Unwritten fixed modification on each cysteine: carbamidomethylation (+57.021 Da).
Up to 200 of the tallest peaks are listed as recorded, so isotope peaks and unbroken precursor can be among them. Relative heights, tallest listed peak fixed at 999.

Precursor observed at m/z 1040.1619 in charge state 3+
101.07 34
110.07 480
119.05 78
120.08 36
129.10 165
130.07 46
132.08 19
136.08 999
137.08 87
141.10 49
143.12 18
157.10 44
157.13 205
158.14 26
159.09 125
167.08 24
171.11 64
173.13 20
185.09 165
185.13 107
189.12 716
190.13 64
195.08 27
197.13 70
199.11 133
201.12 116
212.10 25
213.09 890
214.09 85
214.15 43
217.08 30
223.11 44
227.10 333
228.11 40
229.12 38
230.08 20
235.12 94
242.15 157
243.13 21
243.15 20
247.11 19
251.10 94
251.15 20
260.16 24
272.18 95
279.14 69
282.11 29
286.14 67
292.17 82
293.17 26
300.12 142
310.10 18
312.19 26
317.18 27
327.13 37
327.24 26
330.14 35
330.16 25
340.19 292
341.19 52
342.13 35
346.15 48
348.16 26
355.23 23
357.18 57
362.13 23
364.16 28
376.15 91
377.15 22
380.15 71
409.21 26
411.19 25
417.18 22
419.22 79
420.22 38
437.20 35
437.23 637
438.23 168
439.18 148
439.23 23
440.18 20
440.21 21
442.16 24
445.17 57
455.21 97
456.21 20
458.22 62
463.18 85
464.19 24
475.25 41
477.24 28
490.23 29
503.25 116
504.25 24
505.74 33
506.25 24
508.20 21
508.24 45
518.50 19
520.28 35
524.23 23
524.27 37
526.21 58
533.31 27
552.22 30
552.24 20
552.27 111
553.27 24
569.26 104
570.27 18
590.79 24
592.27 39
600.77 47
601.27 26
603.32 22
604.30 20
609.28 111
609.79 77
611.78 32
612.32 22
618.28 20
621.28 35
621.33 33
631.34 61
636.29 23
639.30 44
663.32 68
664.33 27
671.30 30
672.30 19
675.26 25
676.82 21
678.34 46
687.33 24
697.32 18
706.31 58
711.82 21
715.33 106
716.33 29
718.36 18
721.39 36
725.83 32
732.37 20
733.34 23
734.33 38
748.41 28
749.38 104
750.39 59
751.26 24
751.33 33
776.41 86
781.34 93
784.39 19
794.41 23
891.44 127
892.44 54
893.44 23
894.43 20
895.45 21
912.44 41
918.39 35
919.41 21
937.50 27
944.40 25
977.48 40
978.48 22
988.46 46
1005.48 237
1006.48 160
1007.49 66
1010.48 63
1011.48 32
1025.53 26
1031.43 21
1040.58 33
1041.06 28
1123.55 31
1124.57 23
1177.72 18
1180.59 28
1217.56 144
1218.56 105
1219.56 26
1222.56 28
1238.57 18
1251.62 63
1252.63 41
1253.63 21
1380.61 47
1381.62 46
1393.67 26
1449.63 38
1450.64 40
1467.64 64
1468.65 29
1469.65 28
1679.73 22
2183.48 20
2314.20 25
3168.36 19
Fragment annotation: [(189.12, "y2"), (260.16, "y3"), (317.18, "y4"), (937.50, "y9"), (437.23, "b3"), (663.32, "b5"), (776.41, "b6"), (891.44, "b7"), (1005.48, "b8"), (503.25, "b8++"), (1217.56, "b10"), (609.28, "b10++"), (1380.61, "b11"), (1467.64, "b12"), (734.33, "b12++"), (1679.73, "b14"), (171.11, "y2-H2O"), (242.15, "y3-H2O"), (419.22, "b3-H2O"), (988.46, "b8-NH3"), (600.77, "b10-NH3++"), (1449.63, "b12-H2O"), (1450.64, "b12-NH3"), (725.83, "b12-NH3++"), (944.40, "b16-H2O++"), (272.18, "a2"), (748.41, "a6"), (157.10, "int SP-CO"), (157.13, "int AI-CO"), (167.08, "int SP-H2O"), (185.09, "int SP"), (185.13, "int AI"), (199.11, "int PE-CO"), (201.12, "int ID-CO"), (212.10, "int NP"), (213.09, "int PD"), (217.08, "int TD"), (223.11, "int YS-CO"), (227.10, "int PE"), (229.12, "int ID"), (230.08, "int DN"), (235.12, "int HP"), (243.13, "int EI"), (251.10, "int YS"), (251.15, "int IH"), (282.11, "int SPD-H2O"), (286.14, "int DIG"), (292.17, "int YK"), (300.12, "int SPD"), (327.13, "int DNP"), (330.14, "int YSP-H2O"), (330.16, "int TDI"), (340.19, "int PEI"), (342.13, "int DPE"), (346.15, "int HPE-H2O"), (348.16, "int YSP"), (355.23, "int IGAI"), (357.18, "int DIGA"), (362.13, "int YTD-H2O"), (364.16, "int HPE"), (376.15, "int PDY"), (380.15, "int YTD"), (439.18, "int PDPE"), (440.21, "int IDNP"), (442.16, "int DNPD"), (455.21, "int PEID"), (463.18, "int PDYS"), (477.24, "int IHPE"), (508.24, "int KYTD"), (552.27, "int PDPEL"), (569.26, "int PEIDN"), (631.34, "int PELYK"), (675.26, "int PDYSPD"), (715.33, "int PDPELY"), (794.41, "int PELYKY"), (110.07, "Imm-H"), (136.08, "Imm-Y"), (159.09, "Imm-W"), (137.08, "Imm-Y isotope"), (158.14, "int AI-CO isotope"), (190.13, "y2 isotope"), (214.09, "int PD isotope"), (228.11, "int PE isotope"), (243.15, "y3-H2O isotope"), (293.17, "int YK isotope"), (341.19, "int PEI isotope"), (377.15, "int PDY isotope"), (420.22, "b3-H2O isotope"), (438.23, "b3 isotope"), (439.23, "b3 2nd isotope"), (440.18, "int PDPE isotope"), (456.21, "int PEID isotope"), (464.19, "int PDYS isotope"), (553.27, "int PDPEL isotope"), (570.27, "int PEIDN isotope"), (601.27, "b10-NH3++ isotope"), (609.79, "b10++ isotope"), (664.33, "b5 isotope"), (716.33, "int PDPELY isotope"), (892.44, "b7 isotope"), (893.44, "b7 2nd isotope"), (894.43, "b7 3rd isotope"), (1006.48, "b8 isotope"), (1007.49, "b8 2nd isotope"), (1218.56, "b10 isotope"), (1219.56, "b10 2nd isotope"), (1381.62, "b11 isotope"), (1468.65, "b12 isotope"), (1469.65, "b12 2nd isotope")]
Assignment: WIHPEIDNPDYSPDPELYKYTDIGAIG
Certainty: fairly high
Runners-up: -
Monoisotopic mass: 3117.4607 Da | Cleavages seen: 13 of 26 | Observed mass: 3117.464 Da | Order taken from the database: W1-H3, P4-E5, P9-D10, P13-D14, P15-Y18, K19-I23, I26-G27

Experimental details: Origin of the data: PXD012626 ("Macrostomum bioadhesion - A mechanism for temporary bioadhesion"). Taxonomy: Macrostomum lignano. Sample details: strain: DV1. enzyme=trypsin. Which instrument and fragmentation? Q Exactive and HCD.